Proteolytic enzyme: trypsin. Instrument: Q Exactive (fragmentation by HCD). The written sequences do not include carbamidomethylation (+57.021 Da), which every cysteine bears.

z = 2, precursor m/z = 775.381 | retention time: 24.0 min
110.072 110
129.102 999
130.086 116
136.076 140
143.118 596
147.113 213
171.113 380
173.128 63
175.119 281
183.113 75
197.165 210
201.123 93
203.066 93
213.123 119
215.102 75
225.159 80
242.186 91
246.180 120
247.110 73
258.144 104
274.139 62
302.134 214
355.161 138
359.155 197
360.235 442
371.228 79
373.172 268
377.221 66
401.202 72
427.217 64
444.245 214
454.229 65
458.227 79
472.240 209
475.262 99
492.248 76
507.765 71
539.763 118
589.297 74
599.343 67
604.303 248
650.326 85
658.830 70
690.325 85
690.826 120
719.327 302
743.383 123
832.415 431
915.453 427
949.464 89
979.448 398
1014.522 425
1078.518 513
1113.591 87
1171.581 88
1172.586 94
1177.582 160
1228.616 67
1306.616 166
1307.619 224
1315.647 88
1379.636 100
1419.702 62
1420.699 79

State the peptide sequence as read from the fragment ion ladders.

Precursor neutral mass is 1548.747 Da (m/z 775.381, charge state 2+).

y ladder, read from the C-terminal end, beginning with water plus a proton (19.018):
y1 175.119: +156.101 = R
y3 360.235: +185.116 = a gap that may be G + K (this step gives no order)
y4 475.262: +115.027 = D
y5 604.303: +129.041 = E
y6 719.327: +115.024 = D
y7 832.415: +113.088 = L/I
y8 979.448: +147.033 = M(+15.99)
y9 1078.518: +99.070 = V
y10 1177.582: +99.064 = V
y12 1379.636: +202.054 = a gap that may be D + S (this step gives no order)
Last y -> MH+ (whole peptide): 170.12 = a gap that may be A + V, or G + L/I (this step gives no order)

b series | from N-terminus | start H+ (1.007):
b2 171.113: +170.106 = a gap that may be A + V, or G + L/I (this step gives no order)
b3 258.144: +87.031 = S
b4 373.172: +115.028 = D
b5 472.240: +99.068 = V

Partial sequence: {170.106}SDVVM(ox)LDED{185.116}R. Each L may be isoleucine.

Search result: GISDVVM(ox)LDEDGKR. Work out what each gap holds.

- GI: calculated 170.106, observed 170.106
- GK: calculated 185.116, observed 185.116
Calculated mass 1548.745 Da; observed 1548.747 Da.

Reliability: 0.99
Labelled peaks: 175.12 y1; 360.24 y3; 475.26 y4; 604.30 y5; 719.33 y6; 832.42 y7; 979.45 y8; 1078.52 y9; 539.76 y9++; 1177.58 y10; 589.30 y10++; 1379.64 y12; 690.33 y12++; 171.11 b2; 258.14 b3; 373.17 b4; 472.24 b5; 915.45 y8-CH4SO; 1014.52 y9-CH4SO; 507.77 y9-CH4SO++; 1113.59 y10-CH4SO; 1228.62 y11-CH4SO; 1315.65 y12-CH4SO; 355.16 b4-H2O; 454.23 b5-H2O; 143.12 a2; 444.25 a5; 743.38 p-CH4SO++; 173.13 IS-CO internal; 183.11 IS-H2O internal; 201.12 IS internal; 203.07 SD internal; 215.10 DV internal; 247.11 VM(ox) internal; 302.13 SDV internal; 401.20 SDVV internal; 690.83 y12++ isotope